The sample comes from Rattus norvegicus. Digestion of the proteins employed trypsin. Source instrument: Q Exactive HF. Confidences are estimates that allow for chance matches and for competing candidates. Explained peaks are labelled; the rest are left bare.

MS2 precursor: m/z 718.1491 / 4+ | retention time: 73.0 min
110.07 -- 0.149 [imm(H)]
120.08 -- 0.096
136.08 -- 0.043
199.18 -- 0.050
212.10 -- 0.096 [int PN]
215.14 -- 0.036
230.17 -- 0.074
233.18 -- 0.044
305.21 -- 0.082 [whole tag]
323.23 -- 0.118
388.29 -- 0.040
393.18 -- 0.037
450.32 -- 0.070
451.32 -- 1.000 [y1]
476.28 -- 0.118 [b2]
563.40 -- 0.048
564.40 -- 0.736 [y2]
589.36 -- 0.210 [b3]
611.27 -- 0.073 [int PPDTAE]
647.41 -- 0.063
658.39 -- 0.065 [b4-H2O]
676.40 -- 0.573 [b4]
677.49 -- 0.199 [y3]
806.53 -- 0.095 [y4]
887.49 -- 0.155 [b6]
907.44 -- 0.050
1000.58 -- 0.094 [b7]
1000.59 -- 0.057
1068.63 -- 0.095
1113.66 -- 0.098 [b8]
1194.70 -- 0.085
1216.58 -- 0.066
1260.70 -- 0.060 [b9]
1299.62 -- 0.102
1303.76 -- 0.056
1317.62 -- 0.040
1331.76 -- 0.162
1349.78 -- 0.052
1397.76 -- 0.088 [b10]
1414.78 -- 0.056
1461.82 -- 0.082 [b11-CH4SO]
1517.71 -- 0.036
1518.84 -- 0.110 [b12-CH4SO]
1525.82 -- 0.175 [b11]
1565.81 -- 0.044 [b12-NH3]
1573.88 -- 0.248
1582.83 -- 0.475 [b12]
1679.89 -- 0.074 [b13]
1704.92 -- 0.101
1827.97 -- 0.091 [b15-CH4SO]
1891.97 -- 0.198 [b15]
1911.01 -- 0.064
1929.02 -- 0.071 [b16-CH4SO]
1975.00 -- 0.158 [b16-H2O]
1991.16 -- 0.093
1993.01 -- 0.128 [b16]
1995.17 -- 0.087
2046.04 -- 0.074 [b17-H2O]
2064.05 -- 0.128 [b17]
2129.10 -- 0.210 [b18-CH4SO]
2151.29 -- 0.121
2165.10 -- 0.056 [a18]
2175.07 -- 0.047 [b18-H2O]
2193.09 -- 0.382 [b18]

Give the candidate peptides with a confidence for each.
(+304.21)-GNLSPNLLM(+15.99)HQGPPDTAELIK(+304.21)
Match probability: 99%
Lower-ranked matches: none in contention

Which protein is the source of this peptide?
Alpha-ketoglutarate dehydrogenase subunit 4 (Kgd4, A0A8I6GIV1), residues 125 to 145.

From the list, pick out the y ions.
y1, y2, y3 and y4.

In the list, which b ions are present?
b2, b3, b4, b6, b7, b8, b9, b10, b11, b12, b13, b15, b16, b17 and b18.